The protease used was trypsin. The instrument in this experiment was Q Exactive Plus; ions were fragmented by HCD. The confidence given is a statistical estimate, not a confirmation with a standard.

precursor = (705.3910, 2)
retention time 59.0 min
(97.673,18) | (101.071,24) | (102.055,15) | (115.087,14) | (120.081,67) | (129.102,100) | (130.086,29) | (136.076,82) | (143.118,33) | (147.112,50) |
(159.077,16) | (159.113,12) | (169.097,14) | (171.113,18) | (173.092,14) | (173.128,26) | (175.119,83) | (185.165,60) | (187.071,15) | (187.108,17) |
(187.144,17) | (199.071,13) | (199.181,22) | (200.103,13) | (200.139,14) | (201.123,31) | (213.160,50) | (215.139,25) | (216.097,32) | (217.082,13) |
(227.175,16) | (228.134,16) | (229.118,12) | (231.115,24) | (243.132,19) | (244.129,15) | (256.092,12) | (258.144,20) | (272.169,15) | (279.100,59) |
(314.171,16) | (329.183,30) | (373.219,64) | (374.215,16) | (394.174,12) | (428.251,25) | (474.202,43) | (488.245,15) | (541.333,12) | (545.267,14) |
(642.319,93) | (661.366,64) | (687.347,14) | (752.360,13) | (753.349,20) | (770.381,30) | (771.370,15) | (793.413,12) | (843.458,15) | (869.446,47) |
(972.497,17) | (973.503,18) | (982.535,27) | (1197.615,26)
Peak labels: 175.119 y_1+, 272.169 y_2+, 373.219 y_3+, 488.245 y_4+, 545.267 y_5+, 642.319 y_6+, 770.381 y_7+, 869.446 y_8+, 982.535 y_9+, 1197.615 y_11+, 213.160 b_2+, 428.251 b_4+, 541.333 b_5+, 753.349 y_7-NH3+, 185.165 a_2+, 329.183 internal SQL, 101.071 immonium Q
Assignment: IVSQLVQPGDTPR
Confidence: high, 99%
Formula: C61H104N18O20
Error: +0.0 ppm
Observed mass: 1408.767 Da
Order not fixed by the main ion series: I1-V2, S3-Q4